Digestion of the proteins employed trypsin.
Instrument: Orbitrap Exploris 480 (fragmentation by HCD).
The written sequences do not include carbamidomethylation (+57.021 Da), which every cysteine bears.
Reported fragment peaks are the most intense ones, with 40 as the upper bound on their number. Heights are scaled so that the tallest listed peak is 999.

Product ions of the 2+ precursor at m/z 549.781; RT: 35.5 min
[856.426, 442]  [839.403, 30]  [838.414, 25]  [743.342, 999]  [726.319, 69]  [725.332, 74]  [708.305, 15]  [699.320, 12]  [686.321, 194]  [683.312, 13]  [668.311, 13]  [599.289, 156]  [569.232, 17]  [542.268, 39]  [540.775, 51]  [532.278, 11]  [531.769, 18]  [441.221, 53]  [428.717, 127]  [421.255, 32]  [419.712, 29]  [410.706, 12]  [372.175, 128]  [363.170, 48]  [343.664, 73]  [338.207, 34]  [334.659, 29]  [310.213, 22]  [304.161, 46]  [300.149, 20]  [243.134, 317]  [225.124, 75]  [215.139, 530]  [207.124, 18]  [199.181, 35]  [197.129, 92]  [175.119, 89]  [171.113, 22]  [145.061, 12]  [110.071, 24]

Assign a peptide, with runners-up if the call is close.
ELIGSGTHER
Confidence in the match: 0.99

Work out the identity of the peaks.
mz,ion
743.342,y7+
215.139,a2+
856.426,y8+
243.134,b2+
686.321,y6+
599.289,y5+
372.175,y7++
428.717,y8++
175.119,y1+
225.124,b2-H2O+
725.332,y7-H2O+
343.664,y6++
726.319,y7-NH3+
441.221,y3+
540.775,prec-H2O++
363.170,y7-H2O++
304.161,y2+
542.268,y4+
338.207,b3-H2O+
839.403,y8-NH3+
419.712,y8-H2O++
334.659,y6-H2O++
838.414,y8-H2O+
110.071,imm(H)
171.113,internal IG
300.149,y5++
668.311,y6-H2O+
145.061,internal GS

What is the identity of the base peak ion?
mz=743.342; ion=y7+; description=the last 7 residues (GSGTHER), charge 1+

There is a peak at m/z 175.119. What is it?
The signal at m/z 175.119 is annotated y1+: the last residue (R), charge 1+.

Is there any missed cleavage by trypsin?
No site was missed.